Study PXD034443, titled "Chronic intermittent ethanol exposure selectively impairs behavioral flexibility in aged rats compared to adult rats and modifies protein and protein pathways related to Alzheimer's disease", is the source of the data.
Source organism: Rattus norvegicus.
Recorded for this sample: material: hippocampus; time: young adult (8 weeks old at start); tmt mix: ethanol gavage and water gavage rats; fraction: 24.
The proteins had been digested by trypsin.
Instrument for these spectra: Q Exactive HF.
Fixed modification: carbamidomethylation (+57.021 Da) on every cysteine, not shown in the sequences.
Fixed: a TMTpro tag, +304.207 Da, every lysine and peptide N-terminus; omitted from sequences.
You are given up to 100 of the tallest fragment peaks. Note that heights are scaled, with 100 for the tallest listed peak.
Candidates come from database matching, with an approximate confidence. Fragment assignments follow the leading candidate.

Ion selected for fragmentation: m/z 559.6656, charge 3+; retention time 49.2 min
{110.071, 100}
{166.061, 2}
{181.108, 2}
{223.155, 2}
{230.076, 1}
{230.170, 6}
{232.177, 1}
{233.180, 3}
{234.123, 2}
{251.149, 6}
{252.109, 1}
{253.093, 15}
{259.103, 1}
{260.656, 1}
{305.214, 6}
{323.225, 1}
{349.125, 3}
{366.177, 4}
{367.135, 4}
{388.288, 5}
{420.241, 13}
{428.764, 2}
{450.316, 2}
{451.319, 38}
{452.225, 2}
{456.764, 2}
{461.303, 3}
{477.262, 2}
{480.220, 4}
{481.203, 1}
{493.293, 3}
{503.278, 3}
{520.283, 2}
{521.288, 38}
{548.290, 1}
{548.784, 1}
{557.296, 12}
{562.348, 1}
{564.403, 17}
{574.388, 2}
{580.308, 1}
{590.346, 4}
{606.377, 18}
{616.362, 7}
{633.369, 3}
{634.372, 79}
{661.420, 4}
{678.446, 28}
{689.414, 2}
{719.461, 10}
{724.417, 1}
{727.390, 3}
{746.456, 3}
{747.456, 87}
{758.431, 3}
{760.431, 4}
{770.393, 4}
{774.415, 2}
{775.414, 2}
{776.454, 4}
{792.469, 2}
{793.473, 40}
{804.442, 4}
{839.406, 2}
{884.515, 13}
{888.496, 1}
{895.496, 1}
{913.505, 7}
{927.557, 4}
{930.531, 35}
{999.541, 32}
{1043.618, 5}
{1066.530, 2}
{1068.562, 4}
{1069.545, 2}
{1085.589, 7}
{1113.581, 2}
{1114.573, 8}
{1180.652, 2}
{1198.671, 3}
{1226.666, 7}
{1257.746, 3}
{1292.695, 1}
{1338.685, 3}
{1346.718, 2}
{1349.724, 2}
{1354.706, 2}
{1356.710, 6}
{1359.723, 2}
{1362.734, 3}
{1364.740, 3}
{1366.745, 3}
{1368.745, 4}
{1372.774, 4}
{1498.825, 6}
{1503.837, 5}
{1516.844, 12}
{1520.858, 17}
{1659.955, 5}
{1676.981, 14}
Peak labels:
110.071	imm(H)
223.155	internal-LH-CO
230.076	internal-DN
251.149	internal-LH
253.093	internal-HD
305.214	tag ion
366.177	internal-LHD
367.135	internal-HDN
420.241	b1+
451.319	y1+
456.764	y5-H2O++
480.220	internal-LHDN
493.293	a2+
503.278	b2-H2O+
521.288	b2+
548.290	b7-H2O++
548.784	b7-NH3++
557.296	b7++
564.403	y2+
606.377	a3+
616.362	b3-H2O+
634.372	b3+
661.420	y3-NH3+
678.446	y3+
719.461	a4+
747.456	b4+
793.473	y4+
884.515	b5+
913.505	y5-NH3+
930.531	y5+
999.541	b6+
1043.618	y6+
1085.589	a7+
1113.581	b7+
1198.671	a8+
1226.666	b8+
1257.746	y8+
1676.981	precursor+
Suggested sequence: DTILHDNLK
Chance of being right: 0.99
Chemical formula: C62[13C]14H127N15[15N]4O22; Calculated mass: 1675.9754 Da; Intensity explained: 78%; Backbone bonds with an ion: 8 of 8; Organism: Rattus norvegicus; Observed mass: 1675.975 Da